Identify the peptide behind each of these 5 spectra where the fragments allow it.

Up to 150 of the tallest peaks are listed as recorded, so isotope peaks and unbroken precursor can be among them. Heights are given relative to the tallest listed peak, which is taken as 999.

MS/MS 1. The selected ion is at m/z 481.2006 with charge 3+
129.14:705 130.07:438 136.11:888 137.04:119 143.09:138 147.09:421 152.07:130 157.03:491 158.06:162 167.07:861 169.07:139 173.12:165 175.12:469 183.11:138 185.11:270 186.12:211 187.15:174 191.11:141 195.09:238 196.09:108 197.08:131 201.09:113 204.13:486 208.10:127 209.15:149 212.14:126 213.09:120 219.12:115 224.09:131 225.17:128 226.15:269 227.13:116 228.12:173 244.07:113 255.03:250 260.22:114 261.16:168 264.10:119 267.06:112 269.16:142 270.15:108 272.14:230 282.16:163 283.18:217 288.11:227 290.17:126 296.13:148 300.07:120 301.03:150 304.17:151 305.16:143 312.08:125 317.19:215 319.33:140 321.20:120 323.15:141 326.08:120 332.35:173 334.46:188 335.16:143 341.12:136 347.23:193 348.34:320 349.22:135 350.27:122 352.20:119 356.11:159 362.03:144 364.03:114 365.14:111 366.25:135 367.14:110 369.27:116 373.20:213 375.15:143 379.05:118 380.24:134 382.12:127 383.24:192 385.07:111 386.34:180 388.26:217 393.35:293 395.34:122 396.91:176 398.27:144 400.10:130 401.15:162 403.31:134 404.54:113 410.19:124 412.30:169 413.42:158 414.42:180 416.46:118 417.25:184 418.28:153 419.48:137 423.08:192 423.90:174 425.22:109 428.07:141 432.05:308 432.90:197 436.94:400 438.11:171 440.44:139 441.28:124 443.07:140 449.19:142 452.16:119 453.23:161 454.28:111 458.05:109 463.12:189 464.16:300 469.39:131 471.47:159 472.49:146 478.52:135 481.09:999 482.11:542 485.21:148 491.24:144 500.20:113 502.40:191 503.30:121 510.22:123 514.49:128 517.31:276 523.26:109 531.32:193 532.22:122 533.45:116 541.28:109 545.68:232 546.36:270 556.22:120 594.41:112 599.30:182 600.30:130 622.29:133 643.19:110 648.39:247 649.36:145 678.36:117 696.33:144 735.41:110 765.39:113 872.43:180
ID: SS[Phospho]PSMSHMEALGK
Estimated probability: 65%
Other candidates: S[Phospho]SPSMSHMEALGK (30%); SSPS[Phospho]MSHMEALGK (5%)
Organism: Mus musculus
Peak identities (first sequence):
* 147.09 = y1+
* 204.13 = y2+
* 317.19 = y3+
* 388.26 = y4+
* 517.31 = y5+
* 393.35 = y7++
* 872.43 = y8+
* 436.94 = y8++
* 502.40 = y9++
* 594.41 = y11++
* 255.03 = b2+
* 463.12 = b8++
* 129.14 = y1-H2O+
* 157.03 = b2-H3PO4+
* 341.12 = b4-H3PO4+
* 648.39 = y6+ or b12++

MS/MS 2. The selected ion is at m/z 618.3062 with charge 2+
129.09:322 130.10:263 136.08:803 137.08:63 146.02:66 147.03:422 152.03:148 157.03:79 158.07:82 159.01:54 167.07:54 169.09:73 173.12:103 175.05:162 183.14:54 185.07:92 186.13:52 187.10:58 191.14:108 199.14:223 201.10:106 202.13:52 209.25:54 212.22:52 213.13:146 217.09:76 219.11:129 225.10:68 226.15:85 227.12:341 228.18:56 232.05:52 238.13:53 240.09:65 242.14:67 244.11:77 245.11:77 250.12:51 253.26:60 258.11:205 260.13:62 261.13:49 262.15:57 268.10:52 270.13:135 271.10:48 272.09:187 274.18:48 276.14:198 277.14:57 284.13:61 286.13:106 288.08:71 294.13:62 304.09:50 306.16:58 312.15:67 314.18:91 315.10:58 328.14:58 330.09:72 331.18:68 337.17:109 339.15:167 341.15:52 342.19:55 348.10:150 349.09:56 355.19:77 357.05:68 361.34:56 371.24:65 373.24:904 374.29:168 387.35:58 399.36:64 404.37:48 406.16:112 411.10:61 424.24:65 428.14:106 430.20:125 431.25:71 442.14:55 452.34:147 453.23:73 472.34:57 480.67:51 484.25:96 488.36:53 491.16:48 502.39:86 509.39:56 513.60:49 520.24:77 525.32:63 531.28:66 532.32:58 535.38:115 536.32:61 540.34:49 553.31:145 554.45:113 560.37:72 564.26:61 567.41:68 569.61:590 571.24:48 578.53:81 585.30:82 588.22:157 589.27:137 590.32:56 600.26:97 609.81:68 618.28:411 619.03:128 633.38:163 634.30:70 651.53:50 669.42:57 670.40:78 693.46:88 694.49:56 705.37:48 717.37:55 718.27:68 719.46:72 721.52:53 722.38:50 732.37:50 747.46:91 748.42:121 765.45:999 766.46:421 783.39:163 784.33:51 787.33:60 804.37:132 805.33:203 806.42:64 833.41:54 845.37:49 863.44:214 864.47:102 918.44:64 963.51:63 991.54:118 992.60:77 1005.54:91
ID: RLSLT[Phospho]PDPEK
Estimated probability: 60%
Other candidates: RLS[Phospho]LTPDPEK (40%)
Organism: Mus musculus
Peak identities (first sequence):
* 147.03 = y1+
* 276.14 = y2+
* 373.24 = y3+
* 488.36 = y4+
* 585.30 = y5+
* 270.13 = b2+
* 748.42 = b6+
* 863.44 = b7+
* 355.19 = y3-H2O+
* 253.26 = b2-NH3+
* 339.15 = b3-H2O+
* 452.34 = b4-H2O+
* 553.31 = b5-H3PO4+
* 633.38 = b5-H2O+
* 765.45 = b7-H3PO4+
* 845.37 = b7-H2O+
* 991.54 = b9-H3PO4+
* 129.09 = a1+ or y1-H2O+
* 569.61 = prec-H3PO4++
* 374.29 = y3+ isotope
* 864.47 = b7+ isotope
* 992.60 = b9-H3PO4+ isotope

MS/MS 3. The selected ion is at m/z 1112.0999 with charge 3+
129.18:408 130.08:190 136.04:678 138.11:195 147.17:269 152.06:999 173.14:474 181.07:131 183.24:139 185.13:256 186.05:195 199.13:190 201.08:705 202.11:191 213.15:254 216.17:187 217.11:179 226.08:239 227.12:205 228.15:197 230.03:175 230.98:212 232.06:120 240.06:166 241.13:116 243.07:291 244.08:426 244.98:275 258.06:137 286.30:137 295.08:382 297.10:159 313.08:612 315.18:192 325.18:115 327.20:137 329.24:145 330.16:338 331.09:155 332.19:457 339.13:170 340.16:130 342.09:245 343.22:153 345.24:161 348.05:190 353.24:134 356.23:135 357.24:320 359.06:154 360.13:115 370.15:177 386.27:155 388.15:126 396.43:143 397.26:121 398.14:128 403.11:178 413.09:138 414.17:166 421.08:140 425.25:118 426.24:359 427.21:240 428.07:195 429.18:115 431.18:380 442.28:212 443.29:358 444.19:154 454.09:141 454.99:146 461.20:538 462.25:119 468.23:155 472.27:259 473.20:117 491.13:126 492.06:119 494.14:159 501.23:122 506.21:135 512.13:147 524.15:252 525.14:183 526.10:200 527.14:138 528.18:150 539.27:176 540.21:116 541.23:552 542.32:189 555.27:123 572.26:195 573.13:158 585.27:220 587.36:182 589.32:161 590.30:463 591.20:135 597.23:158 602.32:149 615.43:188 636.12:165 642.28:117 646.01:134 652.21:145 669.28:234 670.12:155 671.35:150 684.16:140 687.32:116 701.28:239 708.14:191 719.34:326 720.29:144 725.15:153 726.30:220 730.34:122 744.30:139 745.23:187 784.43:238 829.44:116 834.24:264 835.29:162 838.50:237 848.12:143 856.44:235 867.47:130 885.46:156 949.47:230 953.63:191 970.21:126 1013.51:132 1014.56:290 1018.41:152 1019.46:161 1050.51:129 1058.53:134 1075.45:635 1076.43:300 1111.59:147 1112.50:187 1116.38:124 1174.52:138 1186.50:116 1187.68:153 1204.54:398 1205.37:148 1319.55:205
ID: no reliable match

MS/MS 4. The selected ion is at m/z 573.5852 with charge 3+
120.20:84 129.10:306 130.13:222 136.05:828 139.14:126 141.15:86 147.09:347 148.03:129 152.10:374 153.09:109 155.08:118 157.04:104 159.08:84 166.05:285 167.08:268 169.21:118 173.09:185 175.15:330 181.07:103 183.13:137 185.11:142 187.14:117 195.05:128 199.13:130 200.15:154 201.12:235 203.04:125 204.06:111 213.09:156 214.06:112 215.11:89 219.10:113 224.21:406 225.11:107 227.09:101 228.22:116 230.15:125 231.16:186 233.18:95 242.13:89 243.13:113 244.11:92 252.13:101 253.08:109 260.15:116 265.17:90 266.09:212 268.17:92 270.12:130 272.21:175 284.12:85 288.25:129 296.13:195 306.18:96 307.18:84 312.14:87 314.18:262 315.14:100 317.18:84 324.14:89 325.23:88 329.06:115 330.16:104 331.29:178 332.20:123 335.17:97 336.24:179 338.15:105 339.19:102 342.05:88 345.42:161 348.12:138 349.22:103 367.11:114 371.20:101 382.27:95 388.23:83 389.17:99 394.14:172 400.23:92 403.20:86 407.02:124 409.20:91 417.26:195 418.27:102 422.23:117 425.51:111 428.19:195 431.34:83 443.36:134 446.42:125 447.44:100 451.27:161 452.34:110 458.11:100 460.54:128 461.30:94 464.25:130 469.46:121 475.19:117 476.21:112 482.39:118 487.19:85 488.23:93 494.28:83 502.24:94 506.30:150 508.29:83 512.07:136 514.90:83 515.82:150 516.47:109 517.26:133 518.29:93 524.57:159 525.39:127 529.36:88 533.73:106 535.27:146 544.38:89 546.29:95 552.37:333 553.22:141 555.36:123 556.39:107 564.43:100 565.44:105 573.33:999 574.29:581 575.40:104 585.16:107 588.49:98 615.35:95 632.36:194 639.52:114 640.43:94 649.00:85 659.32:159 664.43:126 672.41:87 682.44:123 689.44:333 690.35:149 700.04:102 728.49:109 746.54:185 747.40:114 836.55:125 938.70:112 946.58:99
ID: SPGTET[Phospho]ETFHTIYR
Estimated probability: 45%
Other candidates: S[Phospho]PGTETETFHTIYR (20%); SPGT[Phospho]ETETFHTIYR (15%); SPGTETET[Phospho]FHTIYR (15%)
Organism: Mus musculus
Peak identities (first sequence):
* 175.15 = y1+
* 338.15 = y2+
* 451.27 = y3+
* 552.37 = y4+
* 689.44 = y5+
* 836.55 = y6+
* 469.46 = y7++
* 185.11 = b2+
* 242.13 = b3+
* 224.21 = b3-H2O+
* 120.20 = imm(F)
* 136.05 = imm(Y)
* 553.22 = y4+ isotope
* 690.35 = y5+ isotope

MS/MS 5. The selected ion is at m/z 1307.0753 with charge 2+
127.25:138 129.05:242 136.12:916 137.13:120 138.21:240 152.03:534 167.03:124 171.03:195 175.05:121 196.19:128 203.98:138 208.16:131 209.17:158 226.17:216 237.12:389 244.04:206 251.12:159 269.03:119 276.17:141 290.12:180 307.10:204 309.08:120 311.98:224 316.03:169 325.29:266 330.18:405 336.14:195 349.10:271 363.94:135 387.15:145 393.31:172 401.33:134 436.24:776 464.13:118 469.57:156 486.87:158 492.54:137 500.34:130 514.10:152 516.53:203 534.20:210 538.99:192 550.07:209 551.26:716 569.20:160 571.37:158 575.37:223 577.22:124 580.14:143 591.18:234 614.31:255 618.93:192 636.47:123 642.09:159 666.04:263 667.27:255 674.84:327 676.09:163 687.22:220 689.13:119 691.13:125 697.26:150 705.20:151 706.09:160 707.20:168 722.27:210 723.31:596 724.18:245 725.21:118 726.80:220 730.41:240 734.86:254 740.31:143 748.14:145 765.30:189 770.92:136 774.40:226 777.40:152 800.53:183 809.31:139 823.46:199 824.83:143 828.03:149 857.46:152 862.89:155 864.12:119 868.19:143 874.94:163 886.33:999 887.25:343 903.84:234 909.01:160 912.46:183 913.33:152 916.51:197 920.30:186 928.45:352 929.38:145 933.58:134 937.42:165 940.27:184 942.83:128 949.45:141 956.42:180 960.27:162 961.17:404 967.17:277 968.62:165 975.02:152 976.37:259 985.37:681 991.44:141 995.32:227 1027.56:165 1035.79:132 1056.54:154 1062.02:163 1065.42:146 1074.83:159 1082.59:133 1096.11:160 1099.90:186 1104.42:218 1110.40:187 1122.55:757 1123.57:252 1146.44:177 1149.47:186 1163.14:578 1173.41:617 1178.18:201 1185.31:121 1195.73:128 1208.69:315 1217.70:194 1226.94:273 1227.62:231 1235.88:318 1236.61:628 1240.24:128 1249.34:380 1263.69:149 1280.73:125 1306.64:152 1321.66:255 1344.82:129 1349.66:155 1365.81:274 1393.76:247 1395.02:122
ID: TS[Phospho]PTSGEGTRPGGIIHVYGDDSSDK
Estimated probability: 80%
Other candidates: T[Phospho]SPTSGEGTRPGGIIHVYGDDSSDK (15%)
Organism: Mus musculus
Peak identities (first sequence):
* 349.10 = y3+
* 436.24 = y4+
* 551.26 = y5+
* 723.31 = y7+
* 886.33 = y8+
* 985.37 = y9+
* 1122.55 = y10+
* 1235.88 = y11+
* 674.84 = y12++
* 1173.41 = y23++
* 269.03 = b2+
* 740.31 = b7+
* 1208.69 = b12+
* 171.03 = b2-H3PO4+
* 251.12 = b2-H2O+
* 722.27 = b7-H2O+
* 956.42 = b10-H3PO4+
* 1280.73 = b14-H3PO4+
* 1393.76 = b15-H3PO4+
* 136.12 = imm(Y)
* 724.18 = y7+ isotope
* 887.25 = y8+ isotope

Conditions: The biological source of the sample is Mus musculus. The spectra were recorded on Orbitrap Fusion Lumos. Low-resolution MS/MS; allow 0.5 m/z on fragment masses.